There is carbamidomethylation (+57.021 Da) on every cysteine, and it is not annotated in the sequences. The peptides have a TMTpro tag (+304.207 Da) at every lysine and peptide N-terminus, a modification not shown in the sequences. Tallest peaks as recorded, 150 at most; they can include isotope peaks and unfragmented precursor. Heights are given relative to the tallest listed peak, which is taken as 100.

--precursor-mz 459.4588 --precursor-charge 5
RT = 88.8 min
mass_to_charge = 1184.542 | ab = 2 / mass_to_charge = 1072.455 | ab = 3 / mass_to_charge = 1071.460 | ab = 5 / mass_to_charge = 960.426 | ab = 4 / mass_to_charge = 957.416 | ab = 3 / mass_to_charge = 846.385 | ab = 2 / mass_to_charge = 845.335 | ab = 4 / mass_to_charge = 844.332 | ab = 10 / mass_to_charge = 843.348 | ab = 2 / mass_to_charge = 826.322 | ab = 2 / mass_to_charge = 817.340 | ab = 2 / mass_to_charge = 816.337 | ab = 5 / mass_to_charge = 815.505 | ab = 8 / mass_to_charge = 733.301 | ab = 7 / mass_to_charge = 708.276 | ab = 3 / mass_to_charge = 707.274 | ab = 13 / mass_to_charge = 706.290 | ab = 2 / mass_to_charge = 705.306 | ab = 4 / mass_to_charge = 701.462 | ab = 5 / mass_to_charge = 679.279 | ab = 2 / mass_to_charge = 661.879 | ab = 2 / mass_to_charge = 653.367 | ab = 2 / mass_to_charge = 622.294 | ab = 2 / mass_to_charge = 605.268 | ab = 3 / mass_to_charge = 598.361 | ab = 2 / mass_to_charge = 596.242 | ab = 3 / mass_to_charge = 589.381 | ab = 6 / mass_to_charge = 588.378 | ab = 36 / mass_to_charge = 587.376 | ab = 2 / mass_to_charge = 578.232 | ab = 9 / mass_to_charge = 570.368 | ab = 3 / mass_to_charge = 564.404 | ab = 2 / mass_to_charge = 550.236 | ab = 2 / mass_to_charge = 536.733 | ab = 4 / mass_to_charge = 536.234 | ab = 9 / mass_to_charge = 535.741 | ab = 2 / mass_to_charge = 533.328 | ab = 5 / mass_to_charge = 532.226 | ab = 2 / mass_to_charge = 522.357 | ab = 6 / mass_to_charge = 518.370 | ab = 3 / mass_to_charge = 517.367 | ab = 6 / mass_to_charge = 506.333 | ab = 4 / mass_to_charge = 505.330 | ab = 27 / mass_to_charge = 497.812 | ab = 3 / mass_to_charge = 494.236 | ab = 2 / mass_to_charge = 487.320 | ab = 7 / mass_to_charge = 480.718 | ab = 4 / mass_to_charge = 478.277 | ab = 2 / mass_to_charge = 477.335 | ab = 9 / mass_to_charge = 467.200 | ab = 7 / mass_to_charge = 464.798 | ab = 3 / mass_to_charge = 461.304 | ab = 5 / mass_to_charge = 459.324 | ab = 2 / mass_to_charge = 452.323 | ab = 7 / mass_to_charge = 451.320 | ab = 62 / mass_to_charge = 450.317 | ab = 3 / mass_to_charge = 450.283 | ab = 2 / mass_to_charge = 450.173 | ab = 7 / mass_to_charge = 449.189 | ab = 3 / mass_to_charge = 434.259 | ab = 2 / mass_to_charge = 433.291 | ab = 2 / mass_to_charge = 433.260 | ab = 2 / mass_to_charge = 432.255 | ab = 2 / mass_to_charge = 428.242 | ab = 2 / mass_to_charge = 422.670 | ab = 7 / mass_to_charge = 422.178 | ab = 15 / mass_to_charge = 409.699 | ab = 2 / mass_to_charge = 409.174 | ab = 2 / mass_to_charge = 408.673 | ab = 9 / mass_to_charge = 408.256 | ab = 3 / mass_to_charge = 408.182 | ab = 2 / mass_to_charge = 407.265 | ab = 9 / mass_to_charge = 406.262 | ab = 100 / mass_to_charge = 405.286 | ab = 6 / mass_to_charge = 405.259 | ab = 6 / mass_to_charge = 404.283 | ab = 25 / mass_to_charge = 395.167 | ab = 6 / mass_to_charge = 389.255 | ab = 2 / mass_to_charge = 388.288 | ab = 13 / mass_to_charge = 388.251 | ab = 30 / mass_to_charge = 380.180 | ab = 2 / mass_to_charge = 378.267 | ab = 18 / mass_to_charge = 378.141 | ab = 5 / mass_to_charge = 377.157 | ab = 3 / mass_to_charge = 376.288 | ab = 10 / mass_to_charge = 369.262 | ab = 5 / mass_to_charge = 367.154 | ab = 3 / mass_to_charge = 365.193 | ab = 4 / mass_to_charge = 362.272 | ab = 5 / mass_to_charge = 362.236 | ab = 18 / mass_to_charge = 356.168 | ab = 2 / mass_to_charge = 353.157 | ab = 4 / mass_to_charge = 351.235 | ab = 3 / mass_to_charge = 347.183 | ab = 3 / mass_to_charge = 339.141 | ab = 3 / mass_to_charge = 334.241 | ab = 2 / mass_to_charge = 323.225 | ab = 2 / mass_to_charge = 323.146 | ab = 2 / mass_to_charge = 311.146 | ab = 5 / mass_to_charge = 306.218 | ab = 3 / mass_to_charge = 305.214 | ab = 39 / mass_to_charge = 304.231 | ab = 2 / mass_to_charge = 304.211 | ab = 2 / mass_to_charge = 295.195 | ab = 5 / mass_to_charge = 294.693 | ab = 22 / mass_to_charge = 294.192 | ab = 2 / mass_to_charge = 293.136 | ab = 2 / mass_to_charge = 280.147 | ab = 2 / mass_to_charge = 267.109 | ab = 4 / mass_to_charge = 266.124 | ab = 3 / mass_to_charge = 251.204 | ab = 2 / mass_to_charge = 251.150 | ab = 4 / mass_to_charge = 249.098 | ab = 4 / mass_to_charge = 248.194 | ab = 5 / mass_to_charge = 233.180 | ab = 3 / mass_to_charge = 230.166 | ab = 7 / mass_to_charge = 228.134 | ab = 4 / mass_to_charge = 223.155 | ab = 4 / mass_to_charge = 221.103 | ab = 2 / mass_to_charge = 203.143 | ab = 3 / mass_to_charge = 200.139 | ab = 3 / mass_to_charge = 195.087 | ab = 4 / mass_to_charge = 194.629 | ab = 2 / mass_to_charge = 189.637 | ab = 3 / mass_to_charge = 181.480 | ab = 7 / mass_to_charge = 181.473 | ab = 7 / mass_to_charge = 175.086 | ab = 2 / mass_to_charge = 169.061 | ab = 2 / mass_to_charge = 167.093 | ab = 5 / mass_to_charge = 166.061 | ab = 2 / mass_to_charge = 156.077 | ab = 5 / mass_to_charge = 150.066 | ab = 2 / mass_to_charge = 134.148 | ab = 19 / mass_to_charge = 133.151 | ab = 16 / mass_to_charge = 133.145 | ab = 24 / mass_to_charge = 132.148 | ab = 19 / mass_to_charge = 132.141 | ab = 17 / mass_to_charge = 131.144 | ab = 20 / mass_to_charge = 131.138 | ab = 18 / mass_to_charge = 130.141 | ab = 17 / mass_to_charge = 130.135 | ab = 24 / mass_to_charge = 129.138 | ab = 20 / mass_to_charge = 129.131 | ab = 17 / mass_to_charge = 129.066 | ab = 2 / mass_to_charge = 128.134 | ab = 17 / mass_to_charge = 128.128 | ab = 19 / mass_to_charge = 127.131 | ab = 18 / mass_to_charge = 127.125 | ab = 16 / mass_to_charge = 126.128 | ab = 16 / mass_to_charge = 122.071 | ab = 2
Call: TVQGSGHQEHINIHK (99%)
Molecular formula: C87[13C]14H163N27[15N]4O29
Monoisotopic mass: 2292.2584 Da
Share of listed intensity explained: 64%
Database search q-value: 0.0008
Neutral mass: 2292.258 Da
Interpreted peaks: tag reporter 126.13 | tag reporter 127.13 | tag reporter 127.13 | tag reporter 128.13 | tag reporter 128.13 | tag reporter 129.13 | tag reporter 129.14 | tag reporter 130.14 | tag reporter 130.14 | tag reporter 131.14 | tag reporter 131.14 | tag reporter 132.14 | tag reporter 132.15 | tag reporter 133.15 | tag reporter 133.15 | tag reporter 134.15 | internal GH-CO 167.09 | internal GH 195.09 | internal VQ-CO 200.14 | internal HI-CO 223.16 | internal VQ 228.13 | internal EH-H2O 249.10 | internal HI 251.15 | internal HQ 266.12 | internal EH 267.11 | y2++ 294.69 | y2++ 13C 295.20 | tag ion 305.21 | tag ion 13C 306.22 | internal GHQ 323.15 | internal GSGH 339.14 | y3++ 351.24 | internal HIN 365.19 | internal HQE-H2O 377.16 | a1+ 378.27 | internal HQE 395.17 | b1+ 406.26 | b1+ 13C 407.27 | y4++ 408.26 | y1+ 451.32 | y1+ 13C 452.32 | y5++ 464.80 | a2+ 477.34 | internal HINI 478.28 | b2-H2O+ 487.32 | internal EHIN 494.24 | b2+ 505.33 | b2+ 13C 506.33 | internal HQEH 532.23 | y6++ 533.33 | y2-H2O+ 570.37 | y2+ 588.38 | y2+ 13C 589.38 | y8-NH3++ 653.37 | y8++ 661.88 | y3+ 701.46 | y4+ 815.51

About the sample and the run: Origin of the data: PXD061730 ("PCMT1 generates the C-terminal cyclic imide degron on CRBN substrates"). Species in the dataset: Homo sapiens and Mus musculus. Sample conditions: run type: fraction series; material: hippocampus; tmt channels: wild type and Crbn knockout mice (4 each); fraction: 10. The peptides result from digestion with trypsin. The spectra come from Orbitrap Eclipse, and fragmentation was by HCD.